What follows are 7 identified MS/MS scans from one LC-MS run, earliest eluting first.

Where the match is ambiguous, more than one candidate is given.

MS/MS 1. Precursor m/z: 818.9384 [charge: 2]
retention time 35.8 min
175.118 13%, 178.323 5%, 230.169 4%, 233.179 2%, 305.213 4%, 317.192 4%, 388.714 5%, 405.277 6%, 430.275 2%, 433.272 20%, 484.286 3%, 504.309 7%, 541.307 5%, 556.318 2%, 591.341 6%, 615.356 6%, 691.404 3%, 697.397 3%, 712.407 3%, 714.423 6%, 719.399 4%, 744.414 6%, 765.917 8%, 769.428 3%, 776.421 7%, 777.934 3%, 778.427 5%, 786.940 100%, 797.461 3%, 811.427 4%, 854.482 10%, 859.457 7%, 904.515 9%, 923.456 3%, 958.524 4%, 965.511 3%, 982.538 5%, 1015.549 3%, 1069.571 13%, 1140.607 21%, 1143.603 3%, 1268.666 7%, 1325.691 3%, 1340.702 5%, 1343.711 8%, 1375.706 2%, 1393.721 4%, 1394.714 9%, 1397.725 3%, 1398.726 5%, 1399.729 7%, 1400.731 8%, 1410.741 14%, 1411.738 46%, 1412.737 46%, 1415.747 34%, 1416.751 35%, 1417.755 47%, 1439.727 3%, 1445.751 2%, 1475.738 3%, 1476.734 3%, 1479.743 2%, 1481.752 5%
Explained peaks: 175.118 (y1), 317.192 (y3), 430.275 (y4), 615.356 (y6), 714.423 (y7), 433.272 (b1), 504.309 (b2), 591.341 (b3), 719.399 (b4), 776.421 (b5), 923.456 (b6), 541.307 (y5-NH3), 697.397 (y7-NH3), 797.461 (y8-CH4SO), 854.482 (y9-CH4SO), 982.538 (y10-CH4SO), 1069.571 (y11-CH4SO), 1140.607 (y12-CH4SO), 859.457 (b6-CH4SO), 958.524 (b7-CH4SO), 1015.549 (b8-CH4SO), 1143.603 (b9-CH4SO), 405.277 (a1), 691.404 (a4), 786.940 (precursor-CH4SO^2+), 305.213 (whole tag)
Leading candidate: [+304.2071]-QASQGM[+15.9949]VGQLAAR
Certainty: almost certain
Other possibilities: none
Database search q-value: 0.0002; From protein: RuvB-like 2 (RUVBL2, Q9Y230); Species: Homo sapiens; Measured neutral mass: 1635.862 Da

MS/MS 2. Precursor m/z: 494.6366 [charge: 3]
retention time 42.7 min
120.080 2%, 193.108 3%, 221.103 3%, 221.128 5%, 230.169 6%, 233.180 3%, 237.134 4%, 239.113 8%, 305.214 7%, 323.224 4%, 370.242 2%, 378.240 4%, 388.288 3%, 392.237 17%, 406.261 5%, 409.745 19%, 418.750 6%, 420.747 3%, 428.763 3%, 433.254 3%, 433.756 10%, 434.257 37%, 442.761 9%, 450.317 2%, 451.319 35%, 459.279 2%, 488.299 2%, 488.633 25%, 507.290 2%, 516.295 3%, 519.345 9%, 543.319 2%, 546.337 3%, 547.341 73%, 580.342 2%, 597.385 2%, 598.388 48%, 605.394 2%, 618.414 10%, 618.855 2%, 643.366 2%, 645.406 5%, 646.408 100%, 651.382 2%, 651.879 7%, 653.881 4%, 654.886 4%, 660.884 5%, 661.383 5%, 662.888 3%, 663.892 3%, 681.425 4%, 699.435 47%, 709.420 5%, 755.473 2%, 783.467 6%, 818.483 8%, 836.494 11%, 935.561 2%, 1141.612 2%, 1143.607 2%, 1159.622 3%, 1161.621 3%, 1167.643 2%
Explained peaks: 451.319 (y1), 598.388 (y2), 699.435 (y3), 836.494 (y4), 418.750 (y4^2+), 935.561 (y5), 434.257 (b1), 547.341 (b2), 646.408 (b3), 783.467 (b4), 392.237 (b4^2+), 442.761 (b5^2+), 516.295 (b6^2+), 681.425 (y3-H2O), 818.483 (y4-H2O), 409.745 (y4-H2O^2+), 459.279 (y5-H2O^2+), 433.756 (b5-H2O^2+), 507.290 (b6-H2O^2+), 406.261 (a1), 519.345 (a2), 618.414 (a3), 755.473 (a4), 488.633 (precursor-H2O^3+), 221.103 (HT-H2O internal), 237.134 (VH internal), 239.113 (HT internal), 120.080 (F immonium), 305.214 (whole tag)
Leading candidate: [+304.2071]-EIVHTFK[+304.2071]
Certainty: almost certain
Other possibilities: none
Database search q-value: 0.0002; From protein: WD repeat-containing protein 36 (WDR36, Q8NI36); Species: Homo sapiens; Measured neutral mass: 1480.888 Da

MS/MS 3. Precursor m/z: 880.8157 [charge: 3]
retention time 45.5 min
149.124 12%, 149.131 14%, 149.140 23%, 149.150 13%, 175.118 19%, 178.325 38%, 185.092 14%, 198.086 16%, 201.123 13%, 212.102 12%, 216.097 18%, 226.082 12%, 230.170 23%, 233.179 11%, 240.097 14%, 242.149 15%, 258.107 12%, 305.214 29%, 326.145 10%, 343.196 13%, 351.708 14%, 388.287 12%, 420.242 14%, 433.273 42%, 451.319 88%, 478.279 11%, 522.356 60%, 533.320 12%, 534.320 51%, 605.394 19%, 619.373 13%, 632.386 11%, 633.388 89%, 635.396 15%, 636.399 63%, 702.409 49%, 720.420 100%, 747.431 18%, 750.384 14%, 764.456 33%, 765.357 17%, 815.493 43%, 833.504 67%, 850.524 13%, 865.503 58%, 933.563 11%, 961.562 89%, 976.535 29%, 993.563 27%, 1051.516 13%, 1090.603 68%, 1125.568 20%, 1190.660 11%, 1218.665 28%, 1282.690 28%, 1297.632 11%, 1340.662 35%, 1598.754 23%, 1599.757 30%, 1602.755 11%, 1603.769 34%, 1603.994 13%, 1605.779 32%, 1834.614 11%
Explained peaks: 451.319 (y1), 522.356 (y2), 636.399 (y3), 764.456 (y4), 865.503 (y5), 993.563 (y6), 433.273 (b1), 534.320 (b2), 633.388 (b3), 720.420 (b4), 833.504 (b5), 961.562 (b6), 1090.603 (b7), 1218.665 (b8), 619.373 (y3-NH3), 747.431 (y4-NH3), 976.535 (y6-NH3), 1190.660 (y8-NH3), 702.409 (b4-H2O), 815.493 (b5-H2O), 605.394 (a3), 933.563 (a6), 198.086 (NT-H2O internal), 201.123 (TV internal), 216.097 (NT internal), 240.097 (QE-H2O internal), 242.149 (LQ internal), 258.107 (QE internal), 343.196 (TLQ internal), 305.214 (whole tag)
Leading candidate: [+304.2071]-QTVSLQEQNTTLQTQNAK[+304.2071]
Certainty: almost certain
Other possibilities: none
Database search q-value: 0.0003; From protein: Girdin (CCDC88A, Q3V6T2); Species: Homo sapiens; Measured neutral mass: 2639.425 Da

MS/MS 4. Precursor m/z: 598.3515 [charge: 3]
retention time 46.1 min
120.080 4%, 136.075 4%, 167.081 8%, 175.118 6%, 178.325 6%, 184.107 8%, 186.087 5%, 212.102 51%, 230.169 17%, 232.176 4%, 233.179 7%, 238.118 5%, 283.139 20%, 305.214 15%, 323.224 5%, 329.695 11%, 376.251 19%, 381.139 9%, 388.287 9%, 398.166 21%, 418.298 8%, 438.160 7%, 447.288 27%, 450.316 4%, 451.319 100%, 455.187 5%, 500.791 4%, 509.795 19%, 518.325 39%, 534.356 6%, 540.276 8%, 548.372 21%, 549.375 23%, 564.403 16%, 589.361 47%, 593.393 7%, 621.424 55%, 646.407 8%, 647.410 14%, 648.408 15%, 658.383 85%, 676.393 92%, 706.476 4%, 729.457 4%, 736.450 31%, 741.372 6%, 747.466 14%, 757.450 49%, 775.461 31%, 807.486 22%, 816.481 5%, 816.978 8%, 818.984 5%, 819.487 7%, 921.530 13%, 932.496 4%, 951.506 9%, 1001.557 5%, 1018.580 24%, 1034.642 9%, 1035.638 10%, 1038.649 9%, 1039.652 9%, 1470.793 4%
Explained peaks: 451.319 (y1), 564.403 (y2), 621.424 (y3), 736.450 (y4), 807.486 (y5), 921.530 (y6), 1018.580 (y7), 509.795 (y7^2+), 376.251 (b1), 447.288 (b2), 518.325 (b3), 589.361 (b4), 676.393 (b5), 775.461 (b6), 1001.557 (y7-NH3), 500.791 (y7-H2O^2+), 658.383 (b5-H2O), 757.450 (b6-H2O), 747.466 (a6), 184.107 (PN-CO internal), 186.087 (NA internal), 212.102 (PN internal), 283.139 (PNA internal), 398.166 (PNAD internal), 455.187 (PNADG internal), 305.214 (whole tag)
Leading candidate: [+304.2071]-AAAASVPNADGLK[+304.2071]
Certainty: almost certain
Other possibilities: none
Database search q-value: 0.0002; From protein: SH3 and PX domain-containing protein 2B (SH3PXD2B, A1X283); Species: Homo sapiens; Measured neutral mass: 1792.033 Da

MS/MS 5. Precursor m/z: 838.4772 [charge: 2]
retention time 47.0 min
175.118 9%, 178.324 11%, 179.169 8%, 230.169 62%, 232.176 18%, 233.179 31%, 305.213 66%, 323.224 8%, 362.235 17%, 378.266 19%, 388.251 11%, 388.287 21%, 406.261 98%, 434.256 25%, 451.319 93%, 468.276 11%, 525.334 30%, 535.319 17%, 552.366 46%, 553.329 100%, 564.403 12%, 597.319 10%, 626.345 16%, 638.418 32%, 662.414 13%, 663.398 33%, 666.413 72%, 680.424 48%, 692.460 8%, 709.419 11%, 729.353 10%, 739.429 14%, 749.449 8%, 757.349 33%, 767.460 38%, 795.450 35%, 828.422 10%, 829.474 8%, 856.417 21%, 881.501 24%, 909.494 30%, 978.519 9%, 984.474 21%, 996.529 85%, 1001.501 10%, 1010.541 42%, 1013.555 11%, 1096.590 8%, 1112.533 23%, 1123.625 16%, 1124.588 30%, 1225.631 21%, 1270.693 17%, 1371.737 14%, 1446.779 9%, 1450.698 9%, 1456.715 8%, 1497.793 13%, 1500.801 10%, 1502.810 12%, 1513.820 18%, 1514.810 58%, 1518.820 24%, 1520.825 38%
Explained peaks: 451.319 (y1), 552.366 (y2), 680.424 (y3), 795.450 (y4), 909.494 (y5), 1010.541 (y6), 1123.625 (y7), 1270.693 (y8), 406.261 (b1), 553.329 (b2), 666.413 (b3), 767.460 (b4), 881.501 (b5), 996.529 (b6), 1124.588 (b7), 1225.631 (b8), 662.414 (y3-H2O), 663.398 (y3-NH3), 535.319 (b2-H2O), 749.449 (b4-H2O), 978.519 (b6-H2O), 378.266 (a1), 525.334 (a2), 638.418 (a3), 1096.590 (a7), 829.474 (precursor-H2O^2+), 305.213 (whole tag)
Leading candidate: [+304.2071]-TFLTNDQTK[+304.2071]
Certainty: almost certain
Other possibilities: none
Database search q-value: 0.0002; Measured neutral mass: 1674.940 Da

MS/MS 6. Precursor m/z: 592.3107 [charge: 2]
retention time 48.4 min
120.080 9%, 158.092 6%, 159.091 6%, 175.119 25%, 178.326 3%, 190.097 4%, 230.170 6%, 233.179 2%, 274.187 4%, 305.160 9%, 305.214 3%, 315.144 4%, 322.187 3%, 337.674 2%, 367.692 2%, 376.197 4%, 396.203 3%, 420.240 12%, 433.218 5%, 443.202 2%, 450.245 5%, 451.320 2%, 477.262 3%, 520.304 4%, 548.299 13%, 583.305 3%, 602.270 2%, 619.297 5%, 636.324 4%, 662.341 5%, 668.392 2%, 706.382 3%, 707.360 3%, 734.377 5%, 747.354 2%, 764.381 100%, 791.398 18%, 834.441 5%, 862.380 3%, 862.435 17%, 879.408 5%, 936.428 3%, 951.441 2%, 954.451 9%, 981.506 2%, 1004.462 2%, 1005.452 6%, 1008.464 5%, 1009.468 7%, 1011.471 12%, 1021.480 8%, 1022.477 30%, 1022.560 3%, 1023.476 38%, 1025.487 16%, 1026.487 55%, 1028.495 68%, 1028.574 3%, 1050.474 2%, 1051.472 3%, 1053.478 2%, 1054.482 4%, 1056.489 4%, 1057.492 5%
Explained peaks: 175.119 (y1), 322.187 (y2), 450.245 (y4), 636.324 (y5), 707.360 (y6), 764.381 (y7), 420.240 (b1), 477.262 (b2), 548.299 (b3), 734.377 (b4), 791.398 (b5), 862.435 (b6), 158.092 (y1-NH3), 305.160 (y2-NH3), 376.197 (y3-NH3), 433.218 (y4-NH3), 619.297 (y5-NH3), 747.354 (y7-NH3), 520.304 (a3), 706.382 (a4), 834.441 (a6), 583.305 (precursor-H2O^2+), 315.144 (GAW internal), 120.080 (F immonium), 159.091 (W immonium), 305.214 (whole tag)
Leading candidate: [+304.2071]-DGAWGAFR
Certainty: almost certain
Other possibilities: none
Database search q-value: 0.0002; From protein: Fatty acid synthase (FASN, P49327); Species: Homo sapiens; Measured neutral mass: 1182.607 Da

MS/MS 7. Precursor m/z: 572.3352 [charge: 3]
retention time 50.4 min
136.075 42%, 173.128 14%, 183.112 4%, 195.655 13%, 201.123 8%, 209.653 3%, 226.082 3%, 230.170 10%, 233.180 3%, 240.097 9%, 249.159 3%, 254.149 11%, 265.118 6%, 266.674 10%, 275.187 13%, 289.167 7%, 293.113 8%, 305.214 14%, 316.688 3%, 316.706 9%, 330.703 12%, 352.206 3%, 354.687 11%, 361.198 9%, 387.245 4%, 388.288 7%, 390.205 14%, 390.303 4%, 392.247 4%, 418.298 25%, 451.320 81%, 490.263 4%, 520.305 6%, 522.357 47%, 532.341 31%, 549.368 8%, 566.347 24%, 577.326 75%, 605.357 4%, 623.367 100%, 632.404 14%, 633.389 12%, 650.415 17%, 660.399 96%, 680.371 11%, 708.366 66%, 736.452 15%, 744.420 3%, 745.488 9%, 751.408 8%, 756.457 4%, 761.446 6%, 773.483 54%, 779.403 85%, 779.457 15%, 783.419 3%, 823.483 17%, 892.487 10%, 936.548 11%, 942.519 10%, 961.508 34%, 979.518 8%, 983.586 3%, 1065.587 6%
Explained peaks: 451.320 (y1), 522.357 (y2), 650.415 (y3), 779.457 (y4), 942.519 (y5), 418.298 (b1), 532.341 (b2), 660.399 (b3), 773.483 (b4), 936.548 (b5), 1065.587 (b6), 633.389 (y3-NH3), 761.446 (y4-H2O), 756.457 (b4-NH3), 390.303 (a1), 632.404 (a3), 745.488 (a4), 265.118 (YE-CO internal), 293.113 (YE internal), 136.075 (Y immonium), 305.214 (whole tag)
Leading candidate: [+304.2071]-INQLYEQAK[+304.2071]
Certainty: almost certain
Other possibilities: none
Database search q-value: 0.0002; From protein: Fermitin family homolog 2 (FERMT2, Q96AC1); Species: Homo sapiens; Measured neutral mass: 1713.984 Da
Probably mixed in: [+304.2071]-SQGMALSLGDK[+304.2071], 3+, precursor 572.33. Ions: 520.305 (b2), 566.347 (y2), 577.326 (b3), 623.367 (y3), 708.366 (b4), 736.452 (y4), 779.403 (b5), 823.483 (y5), 892.487 (b6), 979.518 (b7)

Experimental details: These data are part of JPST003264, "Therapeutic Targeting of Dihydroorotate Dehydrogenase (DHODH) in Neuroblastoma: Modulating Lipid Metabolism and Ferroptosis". Material from Homo sapiens was analysed. The study tests whether the multi-kinase inhibitor Regorafenib acts through DHODH inhibition in neuroblastoma. Proteomes of SK-N-BE(2)C cells treated with Regorafenib or DMSO were compared with DHODH shRNA knockdown and LacZ control cells, three biological replicates each. All samples were multiplexed in one TMTpro 18-plex set and fractionated. Recorded for this sample: strain: SK-N-BE(2)C; material: cells; medium: DMEM with 10% fetal bovine serum; mixed conditions: Regorafenib vs DMSO vehicle, DHODH shRNA knockdown vs LacZ control; fraction: fraction 7. Protease used: trypsin. Which instrument and fragmentation? Orbitrap Fusion Lumos and HCD.